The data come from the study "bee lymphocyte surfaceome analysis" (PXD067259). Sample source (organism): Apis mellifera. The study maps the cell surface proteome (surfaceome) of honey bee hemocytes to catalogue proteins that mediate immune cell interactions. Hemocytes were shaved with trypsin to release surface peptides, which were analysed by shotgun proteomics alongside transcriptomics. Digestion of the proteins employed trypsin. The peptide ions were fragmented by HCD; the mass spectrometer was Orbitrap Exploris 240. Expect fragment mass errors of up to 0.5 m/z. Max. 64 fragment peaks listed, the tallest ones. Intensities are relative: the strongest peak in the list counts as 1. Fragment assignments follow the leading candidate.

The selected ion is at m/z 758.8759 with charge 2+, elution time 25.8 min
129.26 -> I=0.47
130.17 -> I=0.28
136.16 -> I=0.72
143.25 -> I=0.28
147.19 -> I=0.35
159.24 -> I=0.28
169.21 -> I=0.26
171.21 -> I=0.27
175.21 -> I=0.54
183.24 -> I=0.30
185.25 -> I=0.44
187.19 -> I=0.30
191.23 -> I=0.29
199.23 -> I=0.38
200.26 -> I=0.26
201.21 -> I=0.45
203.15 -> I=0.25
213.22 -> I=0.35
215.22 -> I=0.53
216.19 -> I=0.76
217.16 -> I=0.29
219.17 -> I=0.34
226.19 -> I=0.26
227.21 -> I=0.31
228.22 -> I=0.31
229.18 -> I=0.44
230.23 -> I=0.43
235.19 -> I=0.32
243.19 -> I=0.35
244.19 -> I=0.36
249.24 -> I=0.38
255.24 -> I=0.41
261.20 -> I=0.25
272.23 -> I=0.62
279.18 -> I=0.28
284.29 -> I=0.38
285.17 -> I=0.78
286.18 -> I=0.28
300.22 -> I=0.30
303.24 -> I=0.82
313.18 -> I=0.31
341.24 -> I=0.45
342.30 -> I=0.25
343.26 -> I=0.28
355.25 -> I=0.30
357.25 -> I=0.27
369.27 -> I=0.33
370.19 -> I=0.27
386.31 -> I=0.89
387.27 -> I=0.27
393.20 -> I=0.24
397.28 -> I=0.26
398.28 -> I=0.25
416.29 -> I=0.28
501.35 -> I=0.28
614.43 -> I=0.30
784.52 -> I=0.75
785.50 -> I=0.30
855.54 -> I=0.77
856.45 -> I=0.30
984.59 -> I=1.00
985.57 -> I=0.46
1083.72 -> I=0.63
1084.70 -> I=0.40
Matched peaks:
  175.21 y1
  272.23 y2
  386.31 y3
  501.35 y4
  614.43 y5
  784.52 y7
  855.54 y8
  984.59 y9
  1083.72 y10
  216.19 b2
  303.24 b3
  285.17 b3-H2O
  416.29 b4-H2O
  387.27 y3 isotope
  785.50 y7 isotope
  856.45 y8 isotope
  985.57 y9 isotope
  1084.70 y10 isotope
Plausible peptides:
  TNSMVEAGLIDNPR (secure, 99%)
Modifications: none | Elemental formula: C62H105N19O23S | Source protein: Heat shock protein 75 kDa, mitochondrial (LOC550968, A0A7M7RA97) | Protein's organism: Apis mellifera | Cleavage: one end was not made by the enzyme